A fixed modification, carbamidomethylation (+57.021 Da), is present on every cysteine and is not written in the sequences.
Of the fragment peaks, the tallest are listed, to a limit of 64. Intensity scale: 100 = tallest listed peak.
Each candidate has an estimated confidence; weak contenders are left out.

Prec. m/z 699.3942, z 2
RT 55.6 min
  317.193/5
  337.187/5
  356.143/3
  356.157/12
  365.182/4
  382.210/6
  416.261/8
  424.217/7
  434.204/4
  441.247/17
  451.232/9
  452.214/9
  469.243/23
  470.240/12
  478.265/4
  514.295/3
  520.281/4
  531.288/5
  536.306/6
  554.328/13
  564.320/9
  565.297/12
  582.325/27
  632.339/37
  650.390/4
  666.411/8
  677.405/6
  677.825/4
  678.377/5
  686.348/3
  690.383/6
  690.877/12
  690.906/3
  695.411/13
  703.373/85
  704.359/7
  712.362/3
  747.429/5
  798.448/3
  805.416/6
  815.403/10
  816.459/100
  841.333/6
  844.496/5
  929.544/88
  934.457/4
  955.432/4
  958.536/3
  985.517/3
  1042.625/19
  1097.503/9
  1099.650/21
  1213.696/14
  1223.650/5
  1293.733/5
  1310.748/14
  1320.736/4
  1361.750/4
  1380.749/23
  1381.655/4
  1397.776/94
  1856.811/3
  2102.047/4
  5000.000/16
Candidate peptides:
1) SPNGLLIATDVAAR - 0.99
Mods: none
Mass error: +4.6 ppm
Share of listed intensity explained: 78%
Bonds covered: 12 of 13
Residues whose order the peaks leave open: none
Fragment matches: 317.193 -> y3; 356.157 -> b4; 382.210 -> internal PNGL; 416.261 -> y4; 441.247 -> a5; 451.232 -> b5-H2O; 452.214 -> b5-NH3; 469.243 -> b5; 531.288 -> y5; 554.328 -> a6; 564.320 -> b6-H2O; 565.297 -> b6-NH3; 582.325 -> b6; 632.339 -> y6; 677.405 -> b7-H2O; 678.377 -> b7-NH3; 686.348 -> y7-NH3; 690.383 -> precursor-H2O(2+); 690.877 -> precursor-NH3(2+); 695.411 -> b7; 703.373 -> y7; 798.448 -> y8-H2O; 816.459 -> y8; 929.544 -> y9; 1042.625 -> y10; 1099.650 -> y11; 1213.696 -> y12; 1223.650 -> b13; 1293.733 -> y13-NH3; 1310.748 -> y13; 1397.776 -> precursor

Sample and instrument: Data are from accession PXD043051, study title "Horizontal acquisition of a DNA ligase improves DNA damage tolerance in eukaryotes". Derived from Adineta vaga. Experimental condition: material: whole animal soluble protein extract. Proteins were subjected to digestion with trypsin. Acquired on timsTOF Pro.